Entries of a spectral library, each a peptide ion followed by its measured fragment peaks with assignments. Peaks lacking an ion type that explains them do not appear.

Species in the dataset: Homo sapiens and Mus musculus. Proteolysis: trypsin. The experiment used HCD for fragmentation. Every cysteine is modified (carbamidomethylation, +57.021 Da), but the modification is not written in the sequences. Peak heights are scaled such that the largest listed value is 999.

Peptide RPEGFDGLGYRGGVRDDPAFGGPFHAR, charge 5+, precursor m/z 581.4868
110.071;176 "Imm-H"
120.081;569 "Imm-F"
136.075;70 "Imm-Y"
141.102;56 "int(PA-CO)"
157.109;37 "y1-H2O"
169.097;70 "int(PA)"
175.119;118 "y1"
192.111;101 "y3^2"
205.097;50 "int(GF)"
246.156;114 "y2"
254.162;24 "b2"
314.171;261 "y5^2"
334.141;34 "int(EGF)"
342.682;145 "y6^2"
371.191;98 "y7^2"
383.214;331 "y3"
444.727;81 "y8^2"
528.771;226 "y10^2"
530.282;230 "y4"
578.088;58 "p-NH3^5"
578.287;92 "b16^3"
587.295;27 "b5"
616.630;999 "b17^3"
627.341;143 "y5"
648.981;69 "b18^3"
672.662;490 "b19^3"
684.357;84 "y6"
702.320;143 "b6"
721.682;82 "b20^3"
731.359;45 "b14^2"
740.691;154 "b21^3"
741.372;321 "y7"
759.698;675 "b22^3"
841.079;102 "b24^3"
888.448;116 "y8"
959.478;61 "y9"
1056.532;28 "y10"
Estimated confidence: 99%